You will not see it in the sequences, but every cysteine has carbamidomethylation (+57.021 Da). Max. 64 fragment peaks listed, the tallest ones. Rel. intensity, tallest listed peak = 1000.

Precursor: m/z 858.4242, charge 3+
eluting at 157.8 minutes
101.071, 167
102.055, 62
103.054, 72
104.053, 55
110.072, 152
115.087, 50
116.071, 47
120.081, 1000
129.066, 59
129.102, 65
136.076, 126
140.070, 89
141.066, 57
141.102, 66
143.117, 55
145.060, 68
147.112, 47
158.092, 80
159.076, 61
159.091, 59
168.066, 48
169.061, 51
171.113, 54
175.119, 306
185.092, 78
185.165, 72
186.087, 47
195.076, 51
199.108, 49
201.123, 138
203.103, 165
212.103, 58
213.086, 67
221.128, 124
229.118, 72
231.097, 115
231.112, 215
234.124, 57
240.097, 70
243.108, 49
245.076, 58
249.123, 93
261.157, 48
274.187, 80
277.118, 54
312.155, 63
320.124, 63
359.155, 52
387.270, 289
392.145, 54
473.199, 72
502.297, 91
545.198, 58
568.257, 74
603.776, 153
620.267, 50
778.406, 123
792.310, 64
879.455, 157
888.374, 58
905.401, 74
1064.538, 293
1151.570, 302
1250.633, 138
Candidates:
1. TEQNFGDLFTAVVSGQTFEDLVR - near certain, 99%
Modified residues: none
Formula: C114H173N29O39
Theoretical neutral mass: 2572.2445 Da
Mass error: +2.4 ppm
Explained intensity: 73%
Source protein: BMA-DLG-1 (Bma-dlg-1, A0A0I9N4K6)
Residues: 865-887
Protein's organism: Brugia malayi
Order taken from the database: T1-E2, G6-D7, F9-V12, G15-Q16, F18-E19
Ions assigned: imm Q = 101.07, imm E = 102.06, imm F = 120.08, int. AV-CO = 143.12, int. SG = 145.06, y1-NH3+ = 158.09, int. AV = 171.11, y1+ = 175.12, int. GQ = 186.09, int. DL-CO = 201.12, a2+ = 203.10, b2-H2O+ = 213.09, int. FT-CO = 221.13, int. DL = 229.12, b2+ = 231.10, int. FT-H2O = 231.11, int. QN = 243.11, int. ED = 245.08, int. FT = 249.12, int. LF = 261.16, y2+ = 274.19, int. FE = 277.12, int. FGD = 320.12, b3+ = 359.16, y3+ = 387.27, int. FED = 392.15, b4+ = 473.20, y4+ = 502.30, b5+ = 620.27, y6+ = 778.41, b7+ = 792.31, y7+ = 879.46, b8-NH3+ = 888.37, b8+ = 905.40, y9+ = 1064.54, y10+ = 1151.57, y11+ = 1250.63

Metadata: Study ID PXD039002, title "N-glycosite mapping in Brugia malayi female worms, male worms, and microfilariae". The sample analysed here came from Brugia malayi. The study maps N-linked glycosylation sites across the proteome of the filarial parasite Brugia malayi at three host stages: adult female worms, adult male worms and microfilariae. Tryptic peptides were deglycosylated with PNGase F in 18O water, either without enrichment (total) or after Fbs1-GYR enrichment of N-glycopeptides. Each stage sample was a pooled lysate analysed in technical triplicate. Recorded for this sample: material: microfilariae; time: microfilariae; treatment: PNGase F deglycosylation in 18O water; extract: total tryptic peptides (no enrichment). Enzyme used for proteolysis: trypsin. Which instrument and fragmentation? Q Exactive and HCD.